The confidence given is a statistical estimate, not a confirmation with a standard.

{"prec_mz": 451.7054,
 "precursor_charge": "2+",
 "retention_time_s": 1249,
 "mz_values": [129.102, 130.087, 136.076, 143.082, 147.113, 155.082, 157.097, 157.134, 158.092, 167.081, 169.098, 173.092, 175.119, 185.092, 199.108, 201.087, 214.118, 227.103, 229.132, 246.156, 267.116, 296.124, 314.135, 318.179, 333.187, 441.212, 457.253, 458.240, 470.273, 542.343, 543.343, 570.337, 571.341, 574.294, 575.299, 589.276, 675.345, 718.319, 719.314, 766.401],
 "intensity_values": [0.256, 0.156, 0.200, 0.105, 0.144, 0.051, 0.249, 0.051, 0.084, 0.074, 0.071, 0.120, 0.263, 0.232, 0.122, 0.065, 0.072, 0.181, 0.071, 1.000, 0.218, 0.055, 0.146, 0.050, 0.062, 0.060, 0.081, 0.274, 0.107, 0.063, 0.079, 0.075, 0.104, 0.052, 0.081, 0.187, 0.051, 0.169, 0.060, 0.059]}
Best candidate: SPEMPDAR
Certainty: 0.99
Chemical formula: C36H59N11O14S; Precursor mass error: -0.1 ppm; Share of listed intensity explained: 57%; From protein: UPF0304 protein PMI1769 (PMI1769, B4EZD7); Neutral mass: 901.396 Da
Peak identities:
y2	246.16
y4	458.24
y1	175.12
a2	157.10
b2	185.09
y5	589.28
int. PE	227.10
y6	718.32
b3	314.14
int. PE-CO	199.11
y1-NH3	158.09
b2-H2O	167.08
y2-NH3	229.13
y4-NH3	441.21
b3-H2O	296.12

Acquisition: The study covers Candida albicans and Proteus mirabilis HI4320. The sample: strain: HI4320; medium: KBM cell culture medium; treatment: none (unconditioned medium); time: 5 h. Protease: trypsin. Spectra from Q Exactive HF.